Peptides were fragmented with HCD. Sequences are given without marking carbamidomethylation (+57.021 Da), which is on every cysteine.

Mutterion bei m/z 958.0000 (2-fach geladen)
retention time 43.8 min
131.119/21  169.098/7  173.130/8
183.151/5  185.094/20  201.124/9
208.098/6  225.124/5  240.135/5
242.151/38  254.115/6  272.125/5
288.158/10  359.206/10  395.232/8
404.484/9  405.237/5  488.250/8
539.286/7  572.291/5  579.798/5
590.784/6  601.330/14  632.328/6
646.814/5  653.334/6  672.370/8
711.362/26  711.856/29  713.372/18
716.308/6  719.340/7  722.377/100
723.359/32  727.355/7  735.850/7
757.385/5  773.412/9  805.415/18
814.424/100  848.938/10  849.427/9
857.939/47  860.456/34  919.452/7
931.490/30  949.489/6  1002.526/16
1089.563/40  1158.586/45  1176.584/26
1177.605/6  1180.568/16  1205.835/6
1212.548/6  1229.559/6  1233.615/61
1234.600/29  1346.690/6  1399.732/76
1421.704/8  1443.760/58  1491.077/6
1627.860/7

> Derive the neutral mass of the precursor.
1913.985 Da, the result of (m/z minus 1.00728) times 2.

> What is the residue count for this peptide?
Residues: 20.

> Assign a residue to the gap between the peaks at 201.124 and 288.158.
Delta = 87.034; match: serine (S) (residue mass 87.032).

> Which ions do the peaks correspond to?
a2 at 173.130 | y2-H2O at 185.094 | b2 at 201.124 | int(SPS-H2O) at 254.115 | int(SPS) at 272.125 | b3 at 288.158 | y3 at 359.206 | int(PSPL) at 395.232 | y4 at 488.250 | int(PSPLGS) at 539.286 | y12-H2O++ at 579.798 | y5 at 601.330 | y6 at 672.370 | y15-H2O++ at 713.372 | y15++ at 722.377 | y16-NH3++ at 757.385 | y7 at 773.412 | y17-H2O++ at 805.415 | y17++ at 814.424 | y18-H2O++ at 848.938 | y18-NH3++ at 849.427 | y18++ at 857.939 | y8 at 860.456 | y9 at 931.490 | precursor-NH3++ at 949.489 | y10 at 1002.526 | y11 at 1089.563 | y12-H2O at 1158.586 | y12 at 1176.584 | y13 at 1233.615 | y14 at 1346.690 | y15 at 1443.760 | y17 at 1627.860

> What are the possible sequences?
* SLSPSPLGSSAASTALERPS, 0.99

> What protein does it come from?
F-BAR domain only protein 1 (FCHO1, O14526), residues 583 to 602.

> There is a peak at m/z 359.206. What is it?
Assignment for m/z 359.206: y3, i.e. the last 3 residues (RPS), charge 1+.